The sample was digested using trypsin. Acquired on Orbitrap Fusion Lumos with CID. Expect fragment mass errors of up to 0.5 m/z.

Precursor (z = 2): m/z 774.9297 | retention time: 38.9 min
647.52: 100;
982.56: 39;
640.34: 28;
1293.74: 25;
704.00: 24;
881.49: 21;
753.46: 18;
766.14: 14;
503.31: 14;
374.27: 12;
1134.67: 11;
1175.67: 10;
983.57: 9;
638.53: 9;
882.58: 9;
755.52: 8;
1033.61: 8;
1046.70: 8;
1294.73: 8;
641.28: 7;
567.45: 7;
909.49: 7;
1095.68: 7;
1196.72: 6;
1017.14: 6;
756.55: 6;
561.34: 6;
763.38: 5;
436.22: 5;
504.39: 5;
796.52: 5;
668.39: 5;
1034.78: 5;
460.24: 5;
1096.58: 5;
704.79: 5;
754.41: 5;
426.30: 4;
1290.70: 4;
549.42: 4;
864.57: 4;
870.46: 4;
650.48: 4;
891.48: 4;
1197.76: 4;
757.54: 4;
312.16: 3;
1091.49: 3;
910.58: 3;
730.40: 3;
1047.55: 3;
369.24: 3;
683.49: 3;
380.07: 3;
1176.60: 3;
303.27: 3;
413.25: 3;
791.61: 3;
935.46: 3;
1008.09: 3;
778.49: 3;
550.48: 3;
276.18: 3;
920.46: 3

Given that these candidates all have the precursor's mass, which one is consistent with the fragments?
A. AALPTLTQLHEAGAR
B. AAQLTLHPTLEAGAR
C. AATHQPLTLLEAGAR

Answer: A (AALPTLTQLHEAGAR). The b and y ions that match come to 18 for A, 7 for B and 6 for C.

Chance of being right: 0.99
Fragment matches: 647.52 is y12^2+, 982.56 is y9, 640.34 is y6, 1293.74 is y12, 704.00 is y13^2+, 881.49 is y8, 753.46 is y7, 766.14 is parent-H2O^2+, 503.31 is y5, 374.27 is y4, 1175.67 is b11, 983.57 is y9 isotope, 638.53 is y12-H2O^2+, 882.58 is y8 isotope, 1046.70 is b10, 1294.73 is y12 isotope, 641.28 is y6 isotope, 567.45 is b6, 909.49 is b9, 1095.68 is y10, 1196.72 is y11, 436.22 is b5-H2O, 504.39 is y5 isotope, 796.52 is b8, 668.39 is b7, 1096.58 is y10 isotope, 754.41 is y7 isotope, 426.30 is a5, 549.42 is b6-H2O, 864.57 is y8-NH3, 650.48 is b7-H2O, 1197.76 is y11 isotope, 910.58 is b9 isotope, 1047.55 is b10 isotope, 1176.60 is b11 isotope, 303.27 is y3, 778.49 is b8-H2O